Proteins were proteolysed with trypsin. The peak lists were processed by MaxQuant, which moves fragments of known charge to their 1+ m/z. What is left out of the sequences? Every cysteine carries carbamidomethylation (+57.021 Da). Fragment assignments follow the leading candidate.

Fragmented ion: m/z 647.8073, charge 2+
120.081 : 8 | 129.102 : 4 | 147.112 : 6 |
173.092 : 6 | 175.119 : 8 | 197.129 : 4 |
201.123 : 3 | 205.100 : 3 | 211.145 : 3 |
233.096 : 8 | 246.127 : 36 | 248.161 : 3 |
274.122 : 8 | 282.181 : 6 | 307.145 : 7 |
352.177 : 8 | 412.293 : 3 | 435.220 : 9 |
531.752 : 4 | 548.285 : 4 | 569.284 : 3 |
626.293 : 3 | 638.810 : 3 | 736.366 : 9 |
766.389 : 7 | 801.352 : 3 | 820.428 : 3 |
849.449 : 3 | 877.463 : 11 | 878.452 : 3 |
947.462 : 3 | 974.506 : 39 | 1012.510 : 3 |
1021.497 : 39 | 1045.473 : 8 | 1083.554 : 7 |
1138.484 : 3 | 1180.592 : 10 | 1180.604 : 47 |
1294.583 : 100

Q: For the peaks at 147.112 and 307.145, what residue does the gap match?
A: The gap is 160.033, which matches cysteine (C) with carbamidomethylation, residue mass 160.031.

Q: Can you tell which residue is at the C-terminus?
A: It is lysine (K).

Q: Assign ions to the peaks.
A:
129.10	y1-H2O
147.11	y1
246.13	a2
274.12	b2
307.15	y2
548.29	y4
638.81	p-H2O^2+
736.37	y6
849.45	y7
1021.50	y9

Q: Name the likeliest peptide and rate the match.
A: CIGDLSTLQCK
How sure: 98%

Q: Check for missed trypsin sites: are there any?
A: None present.

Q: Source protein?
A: Choline transporter-like protein (LOC113492525, A0A7E5VBZ3, Trichoplusia ni), residues 177 to 187.

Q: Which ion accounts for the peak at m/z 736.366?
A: At m/z 736.366: y6, corresponding to the last 6 residues (STLQCK), charge 1+.